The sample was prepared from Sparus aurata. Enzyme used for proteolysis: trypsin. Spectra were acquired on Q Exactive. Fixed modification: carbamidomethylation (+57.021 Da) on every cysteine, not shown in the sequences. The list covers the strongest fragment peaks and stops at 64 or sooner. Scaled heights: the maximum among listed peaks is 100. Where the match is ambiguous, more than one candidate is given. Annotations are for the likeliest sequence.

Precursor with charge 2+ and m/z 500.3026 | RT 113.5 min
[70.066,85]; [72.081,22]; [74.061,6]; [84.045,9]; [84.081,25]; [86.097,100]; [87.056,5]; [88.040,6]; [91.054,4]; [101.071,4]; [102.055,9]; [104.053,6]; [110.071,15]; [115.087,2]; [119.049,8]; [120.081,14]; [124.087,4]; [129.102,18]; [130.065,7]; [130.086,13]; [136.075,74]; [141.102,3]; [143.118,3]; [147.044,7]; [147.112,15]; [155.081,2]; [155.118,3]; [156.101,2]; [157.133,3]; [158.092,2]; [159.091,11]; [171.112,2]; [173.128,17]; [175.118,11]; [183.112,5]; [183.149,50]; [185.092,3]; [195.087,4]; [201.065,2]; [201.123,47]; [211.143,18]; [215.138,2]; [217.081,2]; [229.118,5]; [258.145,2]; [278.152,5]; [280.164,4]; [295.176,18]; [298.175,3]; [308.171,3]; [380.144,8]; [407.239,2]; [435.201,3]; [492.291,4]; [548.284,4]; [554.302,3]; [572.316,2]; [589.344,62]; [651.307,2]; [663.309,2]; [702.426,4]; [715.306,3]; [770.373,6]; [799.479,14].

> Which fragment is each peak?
[(70.066, "immonium P"), (86.097, "immonium L/I"), (120.081, "immonium F"), (155.081, "internal PG"), (158.092, "y1-NH3"), (173.128, "a2"), (175.118, "y1"), (183.112, "b2-H2O"), (183.149, "internal PL-CO"), (185.092, "internal SP"), (201.123, "b2"), (211.143, "internal PL"), (280.164, "b3-H2O"), (295.176, "y5++"), (298.175, "b3"), (492.291, "y4"), (572.316, "y5-NH3"), (589.344, "y5"), (702.426, "y6"), (799.479, "y7")]

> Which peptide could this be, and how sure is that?
LSPLPGFLR (confidence 0.99)

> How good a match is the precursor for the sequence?
Calculation gives m/z 500.3029, hence an error of -0.7 ppm.

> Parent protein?
Poly [ADP-ribose] polymerase (LOC115581324, A0A671UDR1), residues 336 to 344.

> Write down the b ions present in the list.
b2 and b3.